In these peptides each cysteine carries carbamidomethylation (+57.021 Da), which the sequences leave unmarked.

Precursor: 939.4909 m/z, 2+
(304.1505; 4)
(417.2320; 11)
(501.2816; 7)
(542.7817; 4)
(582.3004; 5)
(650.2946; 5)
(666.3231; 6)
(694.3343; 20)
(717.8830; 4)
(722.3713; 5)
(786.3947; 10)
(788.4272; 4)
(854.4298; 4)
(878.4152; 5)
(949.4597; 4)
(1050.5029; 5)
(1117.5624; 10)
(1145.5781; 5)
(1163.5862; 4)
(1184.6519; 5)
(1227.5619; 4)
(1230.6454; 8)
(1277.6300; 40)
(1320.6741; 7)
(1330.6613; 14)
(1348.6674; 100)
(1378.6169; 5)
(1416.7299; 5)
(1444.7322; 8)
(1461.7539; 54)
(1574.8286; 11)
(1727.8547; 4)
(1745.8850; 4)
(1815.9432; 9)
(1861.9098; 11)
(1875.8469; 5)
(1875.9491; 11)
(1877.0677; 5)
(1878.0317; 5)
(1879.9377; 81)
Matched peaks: 1348.6674 [b13] | 1461.7539 [b14] | 1277.6300 [b12] | 694.3343 [b6] | 1330.6613 [b13-H2O] | 1574.8286 [b15] | 417.2320 [y4] | 1444.7322 [b14-NH3] | 1320.6741 [a13] | 666.3231 [b13-NH3++] | 1050.5029 [b10] | 1184.6519 [y12] | 582.3004 [b11++] | 1145.5781 [b11-H2O] | 722.3713 [b14-H2O++] | 878.4152 [b8] | 949.4597 [b9] | 1163.5862 [b11] | 304.1505 [y3]
Peptide: TYAAMRPSATLNAIIDGI, 99%
Modifications: none
Theoretical neutral mass: 1876.9717 Da
Bond coverage: 9 of 17
Order taken from the database: T1-R6, P7-S8, D16-I18

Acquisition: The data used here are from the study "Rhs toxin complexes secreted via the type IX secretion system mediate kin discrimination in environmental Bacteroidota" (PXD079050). Species sampled: Chryseobacterium nematophagum. The sample: material: culture supernatant (secreted proteins); time: overnight culture; extract: TCA precipitation. Enzyme used for proteolysis: trypsin. Instrument: timsTOF HT.